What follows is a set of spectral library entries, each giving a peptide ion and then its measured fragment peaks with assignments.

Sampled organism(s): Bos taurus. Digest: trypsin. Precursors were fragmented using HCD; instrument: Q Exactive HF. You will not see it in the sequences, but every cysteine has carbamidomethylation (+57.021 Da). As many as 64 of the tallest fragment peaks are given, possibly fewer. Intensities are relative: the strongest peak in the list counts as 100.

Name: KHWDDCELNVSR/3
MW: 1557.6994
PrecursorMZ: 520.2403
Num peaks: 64
110.071 44 immonium H
120.081 40
129.102 56
130.085 12
133.042 15 immonium C(cam)
136.076 32
147.113 37
149.045 55
157.132 12
158.092 14 y(1)-NH3
159.091 15 immonium W
167.054 12
175.119 77 y(1)
183.149 19
186.124 12
197.129 14
216.099 12
221.085 12
223.065 13
227.104 13
227.176 12
227.498 13
231.123 22
233.164 48
237.123 28
240.098 13
245.125 18 y(2)-NH3
253.191 12
261.159 17
262.151 30 y(2)
281.051 74
282.051 57
283.048 39
294.183 30
299.061 72
301.060 38
327.963 12
344.973 14
345.972 17
361.022 12
361.221 25 y(3)
390.722 29
412.745 15
416.036 29
417.034 33
427.734 12
458.236 17 y(4)-NH3
475.260 100 y(4)
486.238 17
511.761 18
588.346 61 y(5)
604.318 15
652.333 14
682.297 15 b(5)
710.369 12
717.402 27 y(6)
747.378 15
769.353 13
775.390 15
777.355 21
780.435 95
842.328 12 b(6)
848.457 17
971.366 21 b(7)
Confidence in the match: 0.99

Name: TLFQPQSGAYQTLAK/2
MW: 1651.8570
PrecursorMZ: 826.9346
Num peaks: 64
110.072 14
120.081 46 immonium F
129.101 11 y(1)-H2O
147.113 17 y(1)
165.102 25
171.113 17
171.149 56
175.120 32
187.144 63 a(2)
199.144 45
203.103 10
215.139 63 b(2)
226.118 17
234.120 13
234.149 12
262.118 22
276.134 41
285.161 24
288.203 19
313.190 13
362.208 17 b(3)
379.231 10
418.265 9
464.212 10 internal-AYQT
474.267 44
531.349 9
565.276 13
582.306 18 y(11)(2+)
589.295 22
637.330 10 y(12)-H2O(2+)
683.419 10
723.405 10 y(6)
736.360 68
785.393 10
818.426 13 p-NH3(2+)
834.371 36
835.423 42
847.454 23
851.469 13 y(8)
906.470 24
924.524 87
938.491 28 y(9)
948.498 28
949.394 20
1020.507 17
1051.481 11
1060.436 14
1077.490 46
1078.507 21
1079.534 13
1094.617 13
1136.549 31
1140.515 16
1163.602 100 y(11)
1188.567 12
1190.553 16
1205.590 31
1223.589 43
1274.620 19
1304.575 22
1319.732 9
1370.651 16
1436.625 10
1437.633 10
Confidence in the match: 0.99

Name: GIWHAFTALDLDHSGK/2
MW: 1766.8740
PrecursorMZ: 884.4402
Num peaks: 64
110.071 19 immonium H
120.081 10 immonium F
129.102 22 y(1)-H2O
147.113 15 y(1)
159.091 9 immonium W
175.118 9
183.149 5
185.166 5
211.145 8
226.122 4
226.157 13
227.491 4
233.166 7
239.152 6
240.135 8
244.133 5
244.165 100
428.224 4 y(4)
446.222 8
484.285 5
485.287 6
526.285 9
541.313 5
565.288 6 b(5)
685.422 6
686.424 8
706.354 4 y(13)(2+)
723.358 4
737.322 4
755.324 6
769.446 16
770.453 19
789.838 4
798.826 10
820.843 18
839.398 7
840.860 5
849.409 5
853.409 5
853.877 8
862.874 23
866.369 10
867.416 8 y(8)-NH3
875.450 8
875.893 12
955.486 4 y(9)
979.513 5 b(9)-H2O
980.517 5 b(9)-H2O M+1
981.512 5 b(9)-H2O M+2
996.535 10
997.528 20 b(9)
1039.506 5 y(10)-NH3
1203.601 7 y(11)
1207.660 6
1225.655 6
1226.664 9
1266.643 4
1274.639 7 y(12)
1282.679 10
1283.696 12
1321.751 6
1510.834 10
1522.819 13
1523.809 36
Confidence in the match: 0.99